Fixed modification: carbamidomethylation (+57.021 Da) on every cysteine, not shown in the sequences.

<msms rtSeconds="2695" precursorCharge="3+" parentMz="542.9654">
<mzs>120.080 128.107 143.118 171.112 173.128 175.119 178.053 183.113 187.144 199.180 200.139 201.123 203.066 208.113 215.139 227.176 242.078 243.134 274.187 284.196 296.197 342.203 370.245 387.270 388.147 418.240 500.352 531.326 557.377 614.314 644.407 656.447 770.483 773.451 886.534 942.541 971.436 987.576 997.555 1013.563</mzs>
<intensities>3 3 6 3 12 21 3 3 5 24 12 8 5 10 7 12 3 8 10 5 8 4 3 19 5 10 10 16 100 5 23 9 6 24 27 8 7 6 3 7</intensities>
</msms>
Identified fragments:
175.119	y1 +R
274.187	y2 +V
387.270	y3 +L
500.352	y4 +L
557.377	y5 +G
656.447	y6 +V
770.483	y7 +N
942.541	y9 +GD
1013.563	y10 +A
227.176	b2 +LL
342.203	b3 +D
614.314	b6 +SGQ
971.436	b10
370.245	y3-NH3
199.180	a2
143.118	int. GL-CO
171.112	int. GL
203.066	int. DS
284.196	int. GLL
388.147	int. DSGQ
Candidate: LLDSGQAGDNVGLLVR (prob. 99%)
PTMs: none
Molecular formula: C69H119N21O24
Calculated monoisotopic mass: 1625.8737 Da
Mass error: +0.4 ppm
Share of listed intensity explained: 58%
Backbone bonds with an ion: 11 of 15
From protein: Elongation factor Tu (tuf, A0A9R0NR97)
Location: 268-283
Looks chimeric with: VTLELLTAAR (2+, m/z 543.83): b2 201.123, y4 418.240, y5 531.326, y6 644.407, y7 773.451, y8 886.534, y9 987.576

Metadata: The sample was prepared from Amycolatopsis mediterranei S699. Conditions of this sample: material: cells. Enzymatic digestion was performed using trypsin. These spectra were measured on Q Exactive.